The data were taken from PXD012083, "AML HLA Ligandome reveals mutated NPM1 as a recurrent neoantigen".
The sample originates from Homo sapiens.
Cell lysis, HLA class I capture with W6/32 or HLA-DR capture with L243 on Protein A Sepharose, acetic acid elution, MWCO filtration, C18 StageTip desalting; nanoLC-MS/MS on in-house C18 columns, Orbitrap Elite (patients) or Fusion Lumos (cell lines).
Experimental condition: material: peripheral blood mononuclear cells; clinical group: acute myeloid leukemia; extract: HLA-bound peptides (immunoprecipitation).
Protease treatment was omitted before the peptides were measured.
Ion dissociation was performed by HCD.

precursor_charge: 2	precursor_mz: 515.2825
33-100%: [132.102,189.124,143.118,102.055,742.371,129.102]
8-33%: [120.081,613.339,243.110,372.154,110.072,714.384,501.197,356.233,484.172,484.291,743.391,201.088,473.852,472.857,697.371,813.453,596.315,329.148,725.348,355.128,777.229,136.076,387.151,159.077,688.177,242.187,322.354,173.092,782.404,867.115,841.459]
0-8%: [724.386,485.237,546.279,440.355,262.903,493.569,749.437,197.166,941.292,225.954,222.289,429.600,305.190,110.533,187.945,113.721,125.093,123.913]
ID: KINQEEVGL (confidence 0.99)
Mods: none | Formula: C44H76N12O16 | Mass error: +0.2 ppm | Cleavages seen: 7 of 8 | Source protein: Myeloid cell nuclear differentiation antigen (MNDA, P41218) | Position in protein: 103-111 | Taxon: Homo sapiens | Measured neutral mass: 1028.550 Da | Order not shown by the fragments: K1-I2
Ions assigned:
| m/z | ion |
|---|---|
| 132.102 | y_1 |
| 189.124 | y_2 |
| 102.055 | immonium E |
| 742.371 | b_6 |
| 613.339 | b_5 |
| 372.154 | int NQE |
| 714.384 | a_6 |
| 501.197 | int NQEE |
| 356.233 | b_3 |
| 484.291 | b_4 |
| 596.315 | b_5-NH3 |
| 725.348 | b_6-NH3 |
| 387.151 | int QEE |
| 242.187 | b_2 |
| 485.237 | int INQE |
| 546.279 | y_5 |